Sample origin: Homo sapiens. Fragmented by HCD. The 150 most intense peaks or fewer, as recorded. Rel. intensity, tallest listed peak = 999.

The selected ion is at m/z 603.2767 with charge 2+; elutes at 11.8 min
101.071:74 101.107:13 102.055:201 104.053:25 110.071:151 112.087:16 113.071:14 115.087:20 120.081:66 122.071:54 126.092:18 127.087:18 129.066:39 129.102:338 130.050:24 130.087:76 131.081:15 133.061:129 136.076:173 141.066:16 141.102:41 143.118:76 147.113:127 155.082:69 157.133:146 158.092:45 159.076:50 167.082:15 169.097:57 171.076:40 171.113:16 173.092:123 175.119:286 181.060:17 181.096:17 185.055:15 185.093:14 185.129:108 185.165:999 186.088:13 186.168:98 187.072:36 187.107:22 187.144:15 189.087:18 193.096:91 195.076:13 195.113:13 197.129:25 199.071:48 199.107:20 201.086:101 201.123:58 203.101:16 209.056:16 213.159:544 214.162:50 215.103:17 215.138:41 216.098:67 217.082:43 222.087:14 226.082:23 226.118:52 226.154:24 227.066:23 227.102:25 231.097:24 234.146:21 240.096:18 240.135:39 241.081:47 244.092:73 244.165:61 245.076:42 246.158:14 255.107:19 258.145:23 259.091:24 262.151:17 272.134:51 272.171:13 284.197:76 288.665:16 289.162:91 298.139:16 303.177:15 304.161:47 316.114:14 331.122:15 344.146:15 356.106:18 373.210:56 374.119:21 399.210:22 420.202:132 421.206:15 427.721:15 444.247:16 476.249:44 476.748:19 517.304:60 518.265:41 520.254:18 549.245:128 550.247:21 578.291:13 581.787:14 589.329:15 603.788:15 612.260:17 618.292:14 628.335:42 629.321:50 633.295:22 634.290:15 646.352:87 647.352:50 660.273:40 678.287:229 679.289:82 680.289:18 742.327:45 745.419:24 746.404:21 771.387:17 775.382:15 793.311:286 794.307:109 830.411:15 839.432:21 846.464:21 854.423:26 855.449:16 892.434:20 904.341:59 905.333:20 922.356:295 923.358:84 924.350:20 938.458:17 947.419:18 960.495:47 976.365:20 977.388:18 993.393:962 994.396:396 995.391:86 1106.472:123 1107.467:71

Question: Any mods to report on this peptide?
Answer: No, nothing to report.

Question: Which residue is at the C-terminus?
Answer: R, that is, arginine.

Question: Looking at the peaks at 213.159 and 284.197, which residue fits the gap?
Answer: A difference of 71.038 is observed; it matches alanine (A), residue mass 71.037.

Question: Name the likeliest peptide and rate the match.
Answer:
- VLAEDEEMNR: firm, 99%

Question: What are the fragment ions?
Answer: E immonium (102.055), M immonium (104.053), R-NH3 immonium (112.087), int(LA-CO) (157.133), y1-NH3 (158.092), int(AE-CO) (173.092), y1 (175.119), int(LA) (185.129), a2 (185.165), a2 13C (186.168), int(AE) (201.086), b2 (213.159), b2 13C (214.162), int(ED-CO) (217.082), int(ED-H2O) (227.066), int(EE-CO) (231.097), int(EE-H2O) (241.081), int(ED) (245.076), int(EE) (259.091), y2-NH3 (272.134), b3 (284.197), y2 (289.162), int(AED) (316.114), int(EDE-H2O) (356.106), int(EDE) (374.119), y3 (420.202), y3 13C (421.206), y4 (549.245), y4 13C (550.247), y5-H2O (660.273), y5 (678.287), y5 13C (679.289), y5 13C2 (680.289), y6 (793.311), y7-H2O (904.341), y7-NH3 (905.333), y7 (922.356), y7 13C (923.358), y8-NH3 (976.365), y8 (993.393), y8 13C (994.396), y8 13C2 (995.391), y9 (1106.472), y9 13C (1107.467)